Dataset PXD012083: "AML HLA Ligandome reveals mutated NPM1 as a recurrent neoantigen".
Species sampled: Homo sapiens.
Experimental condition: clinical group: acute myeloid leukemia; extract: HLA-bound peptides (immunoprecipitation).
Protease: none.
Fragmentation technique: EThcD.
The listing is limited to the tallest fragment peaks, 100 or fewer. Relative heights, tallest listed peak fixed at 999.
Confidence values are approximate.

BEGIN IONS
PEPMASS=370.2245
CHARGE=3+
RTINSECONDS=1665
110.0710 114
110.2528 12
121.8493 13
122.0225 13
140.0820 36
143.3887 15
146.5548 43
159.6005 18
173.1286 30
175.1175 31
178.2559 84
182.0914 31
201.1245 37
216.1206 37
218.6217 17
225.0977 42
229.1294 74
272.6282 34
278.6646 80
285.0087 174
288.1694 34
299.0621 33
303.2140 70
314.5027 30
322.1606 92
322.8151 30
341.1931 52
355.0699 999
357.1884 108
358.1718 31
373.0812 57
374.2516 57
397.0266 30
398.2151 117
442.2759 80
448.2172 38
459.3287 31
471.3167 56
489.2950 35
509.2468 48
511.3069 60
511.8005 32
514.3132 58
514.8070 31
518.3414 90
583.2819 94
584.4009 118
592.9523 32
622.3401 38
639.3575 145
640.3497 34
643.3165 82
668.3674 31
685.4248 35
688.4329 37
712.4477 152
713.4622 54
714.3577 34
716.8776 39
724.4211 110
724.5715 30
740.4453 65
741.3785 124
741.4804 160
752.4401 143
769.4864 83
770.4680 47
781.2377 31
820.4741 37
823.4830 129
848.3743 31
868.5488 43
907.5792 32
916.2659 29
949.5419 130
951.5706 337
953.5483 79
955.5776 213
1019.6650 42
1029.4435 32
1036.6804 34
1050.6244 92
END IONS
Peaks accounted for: 110.0710 is imm. H | 175.1175 is y(1) | 182.0914 is b(4)-H2O²⁺ | 225.0977 is b(2) | 303.2140 is y(2) | 341.1931 is c(3) | 374.2516 is y(3) | 398.2151 is c(4) | 471.3167 is z(4) | 509.2468 is b(5) | 584.4009 is z(5) | 639.3575 is c(6) | 713.4622 is z(6)+H | 752.4401 is c(7) | 769.4864 is z(7) | 823.4830 is c(8) | 868.5488 is z(8) | 951.5706 is c(9) | 955.5776 is z(9)
Best candidate: HSVGQIIAKR (very strong)
Modified residues: none
Precursor mass error: +0.4 ppm
Explained intensity: 30%
Bond coverage: 9 of 9
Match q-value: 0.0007
Source protein: Maestro heat-like repeat-containing protein family member 1 (MROH1, Q8NDA8)
Position in protein: 1036-1045
Species: Homo sapiens
Order not shown by the fragments: none